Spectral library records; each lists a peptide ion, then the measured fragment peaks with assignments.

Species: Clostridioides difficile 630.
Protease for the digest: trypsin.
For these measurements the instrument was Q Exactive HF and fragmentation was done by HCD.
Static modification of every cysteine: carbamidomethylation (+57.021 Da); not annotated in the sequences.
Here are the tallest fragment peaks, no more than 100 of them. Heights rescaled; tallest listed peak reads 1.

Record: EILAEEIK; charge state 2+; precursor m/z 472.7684
102.056 | 0.083 a1
115.087 | 0.030
120.081 | 0.139
129.066 | 0.190
129.103 | 0.215 y1-H2O
130.087 | 0.183 y1-NH3
136.076 | 0.026
147.113 | 0.315 y1
155.082 | 0.016
157.134 | 0.155 internal-LA-CO
169.134 | 0.016
170.118 | 0.060
173.092 | 0.067 internal-AE-CO
175.119 | 0.016
183.150 | 0.073
185.129 | 0.156 internal-LA
197.129 | 0.575
201.087 | 0.205 internal-AE
201.123 | 0.023
211.145 | 0.079
215.139 | 0.949 a2
215.163 | 0.018
225.123 | 0.083 b2-H2O
226.119 | 0.087
241.084 | 0.021 internal-EE-H2O
242.187 | 0.030 y2-H2O
243.135 | 0.159 b2
244.131 | 0.071
258.144 | 0.027
259.092 | 0.148 internal-EE
260.197 | 0.446 y2
262.141 | 0.021
305.984 | 0.029
310.216 | 0.017
314.172 | 0.076 internal-LAE
319.339 | 0.013
326.168 | 0.015
330.130 | 0.292 internal-AEE
338.209 | 0.193 b3-H2O
340.188 | 0.046
351.706 | 0.024 y6²⁺
354.166 | 0.020 internal-EEI-H2O
371.230 | 0.191 y3-H2O
372.179 | 0.044 internal-EEI
387.167 | 0.020
389.240 | 0.133 y3
415.220 | 0.059
443.214 | 0.299 internal-LAEE
454.270 | 0.024
455.267 | 0.020
500.270 | 0.119 y4-H2O
518.284 | 0.374 y4
528.301 | 0.044 a5
553.298 | 0.015
556.294 | 0.023 b5
589.320 | 1.000 y5
702.266 | 0.024
702.404 | 0.740 y6
815.498 | 0.016
How sure: confident

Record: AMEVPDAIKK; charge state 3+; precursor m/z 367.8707
102.056 | 0.047 imm. E
104.054 | 0.097 imm. M
110.072 | 0.051
119.049 | 0.016
120.081 | 0.038
127.087 | 1.000
127.095 | 0.016
127.098 | 0.022
129.103 | 0.355 y1-H2O
130.087 | 0.109 y1-NH3
136.076 | 0.342
138.091 | 0.041
143.118 | 0.081
147.044 | 0.012
147.113 | 0.155 y1
155.082 | 0.014
156.102 | 0.050
166.060 | 0.012
170.062 | 0.010
175.090 | 0.442 a2
175.118 | 0.013
183.113 | 0.250
185.092 | 0.019
185.164 | 0.019
188.074 | 0.050
201.102 | 0.021
201.124 | 0.594
203.085 | 0.079 b2
207.114 | 0.011
209.104 | 0.012
210.276 | 0.059
211.107 | 0.052
213.087 | 0.131
213.160 | 0.039
215.102 | 0.011
228.170 | 0.011
229.118 | 0.056
233.095 | 0.117
242.186 | 0.036
246.181 | 0.097
251.102 | 0.043
251.151 | 0.011
257.197 | 0.040 y2-H2O
261.091 | 0.217
275.207 | 0.173 y2
279.097 | 0.037
284.125 | 0.314 internal-PDA
301.190 | 0.010
305.977 | 0.013
312.158 | 0.014 internal-VPD
327.203 | 0.079 y6-H2O²⁺
328.186 | 0.065
330.155 | 0.065
336.209 | 0.404 y6²⁺
346.713 | 0.013
351.205 | 0.020
359.265 | 0.020
385.739 | 0.012 y7²⁺
388.292 | 0.036 y3
397.210 | 0.151 internal-PDAI
410.760 | 0.064
423.189 | 0.014
434.215 | 0.016
441.258 | 0.034 y8-H2O²⁺
458.334 | 0.052
459.330 | 0.135 y4
499.335 | 0.021
525.304 | 0.050 internal-PDAIK
543.313 | 0.043
573.359 | 0.110
574.357 | 0.150 y5
612.422 | 0.040
653.400 | 0.014 y6-H2O
671.410 | 0.591 y6
683.455 | 0.055
770.477 | 0.042 y7
771.468 | 0.010
How sure: confident

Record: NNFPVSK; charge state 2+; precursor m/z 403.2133
102.055 | 0.016
115.086 | 0.017
116.071 | 0.027
119.049 | 0.025
120.081 | 0.534 imm. F
129.102 | 0.512 y1-H2O
130.065 | 0.048
130.087 | 0.191 y1-NH3
132.065 | 0.017
136.065 | 0.015
136.076 | 0.287
141.065 | 0.020
142.061 | 0.062
143.117 | 0.016
147.101 | 0.016
147.113 | 0.302 y1
158.093 | 0.020
161.092 | 0.026
167.045 | 0.097
169.134 | 0.192 internal-PV-CO
170.056 | 0.060
171.112 | 0.056
175.119 | 0.412
180.113 | 0.014
184.056 | 0.015
184.072 | 0.257
185.092 | 0.016
189.085 | 0.020
195.041 | 0.162
197.129 | 0.145 internal-PV
198.124 | 0.024
199.108 | 0.016
200.070 | 0.016
201.099 | 0.048 a2
201.123 | 0.106
211.082 | 0.015 b2-H2O
211.851 | 0.020
211.871 | 0.016
212.067 | 0.219 b2-NH3
215.636 | 0.064 y4²⁺
216.134 | 0.177 y2-H2O
217.134 | 0.049 internal-FP-CO
226.118 | 0.016
229.094 | 0.267 b2
229.117 | 0.035
233.112 | 0.026
234.145 | 0.870 y2
244.166 | 0.042
245.128 | 0.070 internal-FP
247.108 | 0.018
255.075 | 0.053
260.197 | 0.017
266.148 | 0.014 internal-PVS-H2O
272.103 | 0.164
284.161 | 0.120 internal-PVS
288.204 | 0.394
296.101 | 0.016
297.086 | 0.055
297.123 | 0.060
299.138 | 0.015
300.098 | 0.112
302.170 | 0.049
307.142 | 0.017
314.114 | 0.177
317.123 | 0.017
324.095 | 0.020
325.080 | 0.049
325.119 | 0.021
329.167 | 0.090
331.140 | 0.021
333.172 | 0.020
333.213 | 0.338 y3
341.123 | 0.017
342.107 | 0.213
343.199 | 0.018
344.195 | 0.024 internal-FPV
349.169 | 0.018
356.669 | 0.023
359.131 | 0.084 b3-NH3
361.187 | 0.016
369.156 | 0.044
371.697 | 0.014
376.160 | 0.061 b3
386.197 | 0.072
386.686 | 0.016
397.149 | 0.050
411.165 | 0.014
412.254 | 0.065 y4-H2O
420.989 | 0.014
430.266 | 1.000 y4
449.238 | 0.017
457.323 | 0.020
512.235 | 0.022
559.321 | 0.071 y5-H2O
576.320 | 0.020
577.335 | 0.271 y5
674.356 | 0.081 y6-NH3
684.328 | 0.054
691.375 | 0.072 y6
701.356 | 0.068
How sure: confident

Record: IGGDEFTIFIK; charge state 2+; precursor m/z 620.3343
102.056 | 0.176 imm. E
110.072 | 0.049
120.081 | 0.448 imm. F
129.102 | 0.470 y1-H2O
130.087 | 0.322 y1-NH3
133.061 | 0.086
136.076 | 0.480
143.118 | 0.118 a2
147.113 | 0.448 y1
153.065 | 0.050
158.792 | 0.053
169.133 | 0.081
171.113 | 0.463 b2
174.261 | 0.053
175.119 | 0.116
185.165 | 0.074
187.144 | 0.055 internal-TI-CO
197.129 | 0.185 internal-TI-H2O
199.181 | 0.062
201.125 | 0.066
210.189 | 0.282
215.139 | 0.108 internal-TI
228.134 | 0.185 b3
230.078 | 0.077 internal-GGD
233.165 | 0.079 internal-IF-CO
234.109 | 0.065
245.076 | 0.076 internal-DE
260.198 | 0.230 y2
261.160 | 0.083 internal-IF
305.968 | 0.053
338.183 | 0.071
343.160 | 0.089 b4
359.124 | 0.068
362.206 | 0.196 internal-FTI
378.169 | 0.060 internal-EFT
402.247 | 0.053
407.266 | 0.588 y3
423.185 | 0.083
437.252 | 0.183
473.241 | 0.093
510.218 | 0.100
520.348 | 0.101 y4
550.335 | 0.316
571.221 | 0.069
589.222 | 0.067
602.281 | 0.069
702.310 | 0.249 b7-H2O
713.397 | 0.204
768.462 | 0.327 y6
800.433 | 0.406
846.542 | 0.056
849.378 | 0.091
867.386 | 0.081
897.514 | 0.121 y7
898.490 | 0.059
980.477 | 0.050 b9
1069.561 | 0.386 y9
1126.576 | 1.000 y10
How sure: confident

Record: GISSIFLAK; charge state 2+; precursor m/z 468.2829
120.081 | 0.058 imm. F
129.103 | 0.055 y1-H2O
130.087 | 0.037 y1-NH3
136.076 | 0.019
143.118 | 1.000 a2
147.077 | 0.020 internal-SS-CO
147.113 | 0.089 y1
171.113 | 0.133 b2
175.071 | 0.021 internal-SS
200.139 | 0.011 y2-H2O
201.124 | 0.022 y2-NH3
209.916 | 0.027
218.150 | 0.121 y2
233.165 | 0.039 internal-IF-CO
261.160 | 0.065 internal-IF
270.144 | 0.107 internal-ISS-H2O
288.157 | 0.072 internal-ISS
327.168 | 0.011 b4-H2O
331.234 | 0.102 y3
332.196 | 0.011 internal-FLA
348.191 | 0.047 internal-SIF
399.206 | 0.011
407.228 | 0.039
417.211 | 0.037
435.224 | 0.094 internal-SSIF
478.303 | 0.120 y4
488.250 | 0.018
512.291 | 0.010
520.316 | 0.022
530.299 | 0.030
548.311 | 0.026
591.389 | 0.059 y5
678.419 | 0.056 y6
747.440 | 0.022 y7-H2O
765.450 | 0.375 y7
How sure: confident

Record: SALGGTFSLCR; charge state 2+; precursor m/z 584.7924
101.071 | 0.019
102.055 | 0.032
116.072 | 0.018
120.066 | 0.039
120.081 | 0.318 imm. F
127.050 | 0.031
129.103 | 0.378
130.087 | 0.036
131.082 | 0.339 a2
136.076 | 0.139
141.103 | 0.033
143.118 | 0.039 internal-LG-CO
145.062 | 0.022
147.113 | 0.086
157.134 | 0.037
158.067 | 0.018
158.093 | 0.022 y1-NH3
159.077 | 0.250 b2
159.092 | 0.085
169.098 | 0.023
169.133 | 0.025
171.077 | 0.030
171.112 | 0.073 internal-LG
171.149 | 0.029
173.129 | 0.018
175.119 | 0.224 y1
185.165 | 0.120
186.088 | 0.017
199.181 | 0.072
212.103 | 0.023
213.160 | 0.037
215.138 | 0.022
216.098 | 0.154 internal-GGT
226.156 | 0.035
228.135 | 0.029 internal-LGG
233.165 | 0.103
235.108 | 0.023 internal-FS
244.094 | 0.070
244.167 | 0.029 a3
245.130 | 0.021
254.153 | 0.019 b3-H2O
261.161 | 0.027
270.146 | 0.020
273.120 | 0.018
283.141 | 0.028
286.145 | 0.017
290.147 | 0.084
297.192 | 0.021
298.141 | 0.022
299.207 | 0.024
305.988 | 0.040
318.124 | 0.032 y2-NH3
329.185 | 0.018 b4
335.151 | 0.037 y2
376.188 | 0.113
377.573 | 0.016
383.193 | 0.018 y6-H2O²⁺
391.239 | 0.031
398.167 | 0.071
411.697 | 0.017 y7-H2O²⁺
440.214 | 0.025 y8-H2O²⁺
448.243 | 0.019
476.212 | 0.155
526.273 | 0.029
535.266 | 0.195 y4
537.267 | 0.023
545.242 | 0.024
554.265 | 0.031
567.790 | 0.017
570.851 | 0.017
589.295 | 0.093
607.816 | 0.071
665.309 | 0.018 y5-NH3
668.300 | 0.176
682.334 | 0.210 y5
736.361 | 0.132
772.396 | 0.026
783.383 | 0.126 y6
789.423 | 0.023
795.376 | 0.024
811.900 | 0.034
822.405 | 0.020
840.402 | 0.244 y7
851.393 | 0.134
854.377 | 0.315
879.411 | 0.137 y8-H2O
897.427 | 1.000 y8
924.414 | 0.024
967.467 | 0.024
979.491 | 0.114
1010.510 | 0.175 y9
1078.542 | 0.027
How sure: confident